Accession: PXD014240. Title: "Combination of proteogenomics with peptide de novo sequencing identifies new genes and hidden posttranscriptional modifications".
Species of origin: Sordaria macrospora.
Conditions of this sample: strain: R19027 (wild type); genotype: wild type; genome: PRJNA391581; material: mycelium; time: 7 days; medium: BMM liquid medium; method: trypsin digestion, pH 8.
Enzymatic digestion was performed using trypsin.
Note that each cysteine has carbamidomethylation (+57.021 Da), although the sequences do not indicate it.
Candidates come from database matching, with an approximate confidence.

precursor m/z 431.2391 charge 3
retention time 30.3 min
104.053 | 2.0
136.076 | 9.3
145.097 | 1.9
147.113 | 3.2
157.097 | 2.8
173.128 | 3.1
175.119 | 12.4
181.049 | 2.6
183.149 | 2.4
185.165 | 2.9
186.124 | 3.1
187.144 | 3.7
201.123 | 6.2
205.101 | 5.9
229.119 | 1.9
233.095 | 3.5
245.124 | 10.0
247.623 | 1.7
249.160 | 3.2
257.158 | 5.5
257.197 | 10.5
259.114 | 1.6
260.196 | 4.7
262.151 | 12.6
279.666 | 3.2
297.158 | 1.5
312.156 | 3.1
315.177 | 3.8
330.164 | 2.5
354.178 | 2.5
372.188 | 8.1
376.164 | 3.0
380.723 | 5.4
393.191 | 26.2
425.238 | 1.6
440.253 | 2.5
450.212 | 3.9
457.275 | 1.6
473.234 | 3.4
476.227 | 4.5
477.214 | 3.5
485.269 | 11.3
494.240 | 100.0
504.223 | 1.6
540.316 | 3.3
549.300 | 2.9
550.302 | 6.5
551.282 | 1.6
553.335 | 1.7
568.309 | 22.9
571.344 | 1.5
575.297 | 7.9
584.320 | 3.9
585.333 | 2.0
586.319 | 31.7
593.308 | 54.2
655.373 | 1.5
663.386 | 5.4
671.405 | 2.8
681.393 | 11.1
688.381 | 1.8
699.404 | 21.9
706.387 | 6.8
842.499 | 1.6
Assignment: AGKDLTIVTMSR
Chance of being right: 99%
Error: -0.9 ppm
From protein: Pyruvate dehydrogenase E1 component subunit beta (SMACR_01215, A0A8S8ZN94)
Taxon: Sordaria macrospora
Residues the ladder does not order: A1-K3
Labelled peaks:
| m/z | ion |
|---|---|
| 104.053 | imm M |
| 173.128 | int. VT-CO |
| 175.119 | y1 |
| 186.124 | int. GK |
| 201.123 | int. VT |
| 205.101 | int. TM-CO |
| 229.119 | int. DL |
| 233.095 | int. TM |
| 245.124 | y2-NH3 |
| 247.623 | y4^2+ |
| 257.158 | b3 |
| 262.151 | y2 |
| 297.158 | y5^2+ |
| 312.156 | int. DLT-H2O |
| 330.164 | int. DLT |
| 354.178 | b4-H2O |
| 372.188 | b4 |
| 376.164 | y3-NH3 |
| 393.191 | y3 |
| 425.238 | parent-H2O^3+ |
| 457.275 | a5 |
| 476.227 | y4-H2O |
| 477.214 | y4-NH3 |
| 485.269 | b5 |
| 494.240 | y4 |
| 568.309 | b6-H2O |
| 575.297 | y5-H2O |
| 586.319 | b6 |
| 593.308 | y5 |
| 671.405 | a7 |
| 681.393 | b7-H2O |
| 688.381 | y6-H2O |
| 699.404 | b7 |
| 706.387 | y6 |